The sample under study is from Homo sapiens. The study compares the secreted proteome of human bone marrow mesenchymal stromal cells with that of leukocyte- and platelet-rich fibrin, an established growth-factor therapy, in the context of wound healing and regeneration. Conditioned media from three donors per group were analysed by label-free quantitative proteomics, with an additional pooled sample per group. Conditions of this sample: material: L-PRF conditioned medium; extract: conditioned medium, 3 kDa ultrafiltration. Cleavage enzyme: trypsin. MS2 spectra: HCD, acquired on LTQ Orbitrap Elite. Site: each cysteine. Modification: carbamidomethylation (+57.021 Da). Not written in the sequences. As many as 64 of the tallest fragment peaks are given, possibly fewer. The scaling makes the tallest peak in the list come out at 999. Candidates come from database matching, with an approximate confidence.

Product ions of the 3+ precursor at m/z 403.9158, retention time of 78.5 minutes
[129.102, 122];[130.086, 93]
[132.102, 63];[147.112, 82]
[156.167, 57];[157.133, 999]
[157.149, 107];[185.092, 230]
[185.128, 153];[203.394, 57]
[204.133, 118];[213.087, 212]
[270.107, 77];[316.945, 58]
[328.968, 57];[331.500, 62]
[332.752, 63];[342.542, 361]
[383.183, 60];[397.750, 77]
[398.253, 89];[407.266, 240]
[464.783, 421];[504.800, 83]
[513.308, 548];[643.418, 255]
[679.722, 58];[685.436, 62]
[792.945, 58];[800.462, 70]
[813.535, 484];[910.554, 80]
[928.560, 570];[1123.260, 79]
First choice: ALPDGLLRGLGK - very strong, 99%
Modified residues: none
Monoisotopic mass: 1208.7241 Da
Error: +1.2 ppm
Share of listed intensity explained: 83%
Bond coverage: 6 of 11
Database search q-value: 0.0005
Measured neutral mass: 1208.726 Da
Specificity: one end was not made by the enzyme
Marked peaks: 129.10 [y1-H2O], 130.09 [y1-NH3], 147.11 [y1], 157.13 [a2], 185.09 [int PD-CO], 185.13 [b2], 204.13 [y2], 213.09 [int PD], 270.11 [int PDG], 342.54 [y10+++], 407.27 [y8++], 464.78 [y9++], 504.80 [y10-NH3++], 513.31 [y10++], 643.42 [y6], 813.54 [y8], 910.55 [y9-H2O], 928.56 [y9]